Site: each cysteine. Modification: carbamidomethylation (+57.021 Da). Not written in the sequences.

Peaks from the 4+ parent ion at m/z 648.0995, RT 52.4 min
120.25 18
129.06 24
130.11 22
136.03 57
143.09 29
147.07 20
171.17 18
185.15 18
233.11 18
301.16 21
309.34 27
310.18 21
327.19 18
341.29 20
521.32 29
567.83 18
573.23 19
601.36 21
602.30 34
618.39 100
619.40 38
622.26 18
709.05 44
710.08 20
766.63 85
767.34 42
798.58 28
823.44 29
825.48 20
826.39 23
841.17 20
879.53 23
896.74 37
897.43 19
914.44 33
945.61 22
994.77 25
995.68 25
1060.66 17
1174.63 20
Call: AATTKEPVFIPRPGITYEPPNYK - 90%
PTMs: none; Elemental formula: C121H185N29O34; Cleavages seen: 9 of 22; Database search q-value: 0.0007; Protein match: Myosin-binding protein C, cardiac-type (MYBPC3, Q14896); Protein's organism: Homo sapiens
Peak annotations:
y5: 618.39
y13++: 766.63
imm(Y): 136.03
y12-H2O++: 709.05
y5 13C: 619.40
y15++: 896.74
b6: 602.30
y4: 521.32
y14++: 823.44
b2: 143.09
b8: 798.58
y17++: 994.77
y1-H2O: 129.06
b9: 945.61
y5-NH3: 601.36
y2: 310.18
y1: 147.07
b4-H2O: 327.19
imm(F): 120.25

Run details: Origin (species): Homo sapiens. Experimental condition: material: endomyocardial biopsy, amyloid-rich microdissected area; clinical group: cardiac amyloidosis; extract: S-Trap tryptic digest. The proteins had been digested by trypsin. Fragmentation by HCD; spectra measured on Orbitrap Fusion. Expect fragment mass errors of up to 0.5 m/z.